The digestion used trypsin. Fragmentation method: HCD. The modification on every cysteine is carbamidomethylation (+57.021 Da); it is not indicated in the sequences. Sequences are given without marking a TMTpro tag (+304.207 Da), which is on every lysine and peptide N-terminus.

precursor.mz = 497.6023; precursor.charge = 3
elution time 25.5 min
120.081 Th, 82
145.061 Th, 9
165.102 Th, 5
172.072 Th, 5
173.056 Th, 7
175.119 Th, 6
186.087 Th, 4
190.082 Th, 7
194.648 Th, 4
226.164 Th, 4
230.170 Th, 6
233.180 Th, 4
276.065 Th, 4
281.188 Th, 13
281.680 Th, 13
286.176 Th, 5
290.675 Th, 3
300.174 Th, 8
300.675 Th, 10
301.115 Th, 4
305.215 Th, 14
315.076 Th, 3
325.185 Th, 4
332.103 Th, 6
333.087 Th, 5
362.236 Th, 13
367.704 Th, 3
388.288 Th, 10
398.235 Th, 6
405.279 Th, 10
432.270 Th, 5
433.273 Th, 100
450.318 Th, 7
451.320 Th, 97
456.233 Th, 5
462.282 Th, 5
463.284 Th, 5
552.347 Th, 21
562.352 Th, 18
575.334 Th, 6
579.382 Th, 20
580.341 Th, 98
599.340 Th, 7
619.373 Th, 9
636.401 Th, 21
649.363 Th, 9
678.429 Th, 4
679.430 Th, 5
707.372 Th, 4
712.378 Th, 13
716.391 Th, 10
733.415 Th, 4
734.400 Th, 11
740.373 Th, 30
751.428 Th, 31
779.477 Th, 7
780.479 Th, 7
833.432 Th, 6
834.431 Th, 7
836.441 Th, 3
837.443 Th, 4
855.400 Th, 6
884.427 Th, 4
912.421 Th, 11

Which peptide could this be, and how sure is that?
GAFCN[Deamidated]GQK
Assignment confidence: 0.99

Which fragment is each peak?
y1 = 451.320, y1 2+ = 226.164, y2 = 579.382, y3 = 636.401, y4 = 751.428, y5 2+ = 456.233, b1 = 362.236, b2 = 433.273, b3 = 580.341, b4 = 740.373, b5 = 855.400, b6 = 912.421, y2-NH3 = 562.352, y2-NH3 2+ = 281.680, y3-NH3 = 619.373, y4-H2O = 733.415, y4-NH3 = 734.400, y4-NH3 2+ = 367.704, a2 = 405.279, a3 = 552.347, a4 = 712.378, a6 = 884.427, internal N[Deamidated]G-CO = 145.061, internal N[Deamidated]G = 173.056, internal GQ = 186.087, internal CN[Deamidated] = 276.065, internal N[Deamidated]GQ = 301.115, internal CN[Deamidated]G = 333.087, F immonium = 120.081, intact tag = 305.215

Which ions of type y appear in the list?
y1, y2, y3, y4 and y5.

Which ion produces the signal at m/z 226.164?
Assignment for m/z 226.164: y1 2+, i.e. the last residue (K), charge 2+.

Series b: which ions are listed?
b1, b2, b3, b4, b5 and b6.